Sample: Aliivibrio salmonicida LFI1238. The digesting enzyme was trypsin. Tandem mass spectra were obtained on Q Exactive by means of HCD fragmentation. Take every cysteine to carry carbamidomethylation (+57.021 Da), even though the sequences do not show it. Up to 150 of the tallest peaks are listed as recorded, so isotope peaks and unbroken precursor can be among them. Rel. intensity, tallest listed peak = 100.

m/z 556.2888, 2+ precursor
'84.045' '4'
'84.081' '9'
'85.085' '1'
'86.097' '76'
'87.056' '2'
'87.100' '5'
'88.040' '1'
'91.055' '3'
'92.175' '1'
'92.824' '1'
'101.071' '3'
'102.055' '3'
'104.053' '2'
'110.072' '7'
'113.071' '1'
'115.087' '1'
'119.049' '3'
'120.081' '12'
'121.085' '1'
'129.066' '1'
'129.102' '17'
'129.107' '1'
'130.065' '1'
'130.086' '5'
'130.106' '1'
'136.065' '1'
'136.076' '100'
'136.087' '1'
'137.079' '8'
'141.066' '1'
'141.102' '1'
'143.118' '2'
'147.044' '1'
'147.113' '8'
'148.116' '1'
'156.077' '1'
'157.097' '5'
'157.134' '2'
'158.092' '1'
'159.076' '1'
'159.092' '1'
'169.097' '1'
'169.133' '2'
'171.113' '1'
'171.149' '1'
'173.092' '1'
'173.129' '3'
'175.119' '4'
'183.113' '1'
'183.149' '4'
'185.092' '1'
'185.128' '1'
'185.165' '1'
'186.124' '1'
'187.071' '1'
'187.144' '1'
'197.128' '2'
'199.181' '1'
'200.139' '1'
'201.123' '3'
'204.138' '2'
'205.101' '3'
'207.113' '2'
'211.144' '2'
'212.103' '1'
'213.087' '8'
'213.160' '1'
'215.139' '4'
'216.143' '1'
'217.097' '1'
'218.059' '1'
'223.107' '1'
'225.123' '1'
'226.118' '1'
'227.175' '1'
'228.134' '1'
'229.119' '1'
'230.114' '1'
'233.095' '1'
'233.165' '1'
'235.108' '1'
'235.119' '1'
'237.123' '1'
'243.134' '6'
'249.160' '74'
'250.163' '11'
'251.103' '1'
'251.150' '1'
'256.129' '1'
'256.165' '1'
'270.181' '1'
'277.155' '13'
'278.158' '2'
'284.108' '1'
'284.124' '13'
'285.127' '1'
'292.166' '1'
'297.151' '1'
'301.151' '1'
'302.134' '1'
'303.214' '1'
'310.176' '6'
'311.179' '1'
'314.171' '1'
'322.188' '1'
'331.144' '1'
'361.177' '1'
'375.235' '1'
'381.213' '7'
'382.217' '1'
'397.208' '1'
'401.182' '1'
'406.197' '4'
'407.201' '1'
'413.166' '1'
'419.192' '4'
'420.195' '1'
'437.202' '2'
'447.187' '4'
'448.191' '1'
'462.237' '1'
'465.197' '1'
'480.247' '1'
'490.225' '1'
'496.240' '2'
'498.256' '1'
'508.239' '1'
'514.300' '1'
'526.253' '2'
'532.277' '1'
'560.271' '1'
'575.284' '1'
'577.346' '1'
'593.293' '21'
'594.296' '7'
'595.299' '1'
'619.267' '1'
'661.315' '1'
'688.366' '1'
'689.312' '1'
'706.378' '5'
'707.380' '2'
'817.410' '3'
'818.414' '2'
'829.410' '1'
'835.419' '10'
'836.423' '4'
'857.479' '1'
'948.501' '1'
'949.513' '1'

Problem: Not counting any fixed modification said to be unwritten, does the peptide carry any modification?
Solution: No.

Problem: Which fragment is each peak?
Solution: 147.113: y1, 310.176: y2, 381.213: y3, 496.240: y4, 593.293: y5, 297.151: y5^2, 706.378: y6, 835.419: y7, 948.501: y8, 277.155: b2, 406.197: b3, 129.102: y1-H2O, 130.086: y1-NH3, 292.166: y2-H2O, 575.284: y5-H2O, 688.366: y6-H2O, 817.410: y7-H2O, 249.160: a2, 159.076: internal-DA-CO, 183.149: internal-LP-CO, 185.092: internal-PD-CO, 187.071: internal-DA, 207.113: internal-AY-CO, 211.144: internal-LP, 213.087: internal-PD, 215.139: internal-IE-CO, 225.123: internal-IE-H2O, 235.108: internal-AY, 243.134: internal-IE, 284.124: internal-PDA, 397.208: internal-LPDA, 447.187: internal-PDAY, 84.045: imm E-H2O, 84.081: imm K-NH3, 86.097: imm L/I, 88.040: imm D, 102.055: imm E, 136.076: imm Y, 85.085: imm K-NH3+i, 87.100: imm L/I+i, 137.079: imm Y+i, 148.116: y1+i, 216.143: internal-IE-CO+i, 250.163: a2+i, 278.158: b2+i, 285.127: internal-PDA+i, 311.179: y2+i, 382.217: y3+i, 407.201: b3+i, 448.191: internal-PDAY+i, 594.296: y5+i, 595.299: y5+2i, 707.380: y6+i, 818.414: y7-H2O+i, 836.423: y7+i, 949.513: y8+i

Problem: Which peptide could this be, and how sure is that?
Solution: YIELPDAYK
Estimated probability: 0.99

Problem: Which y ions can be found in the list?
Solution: y1, y2, y3, y4, y5, y6, y7 and y8.

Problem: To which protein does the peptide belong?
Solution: CTP synthase (pyrG, B6EKL9), residues 298 to 306.

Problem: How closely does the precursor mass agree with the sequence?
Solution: We calculate m/z 556.2871, so the error is +3.0 ppm.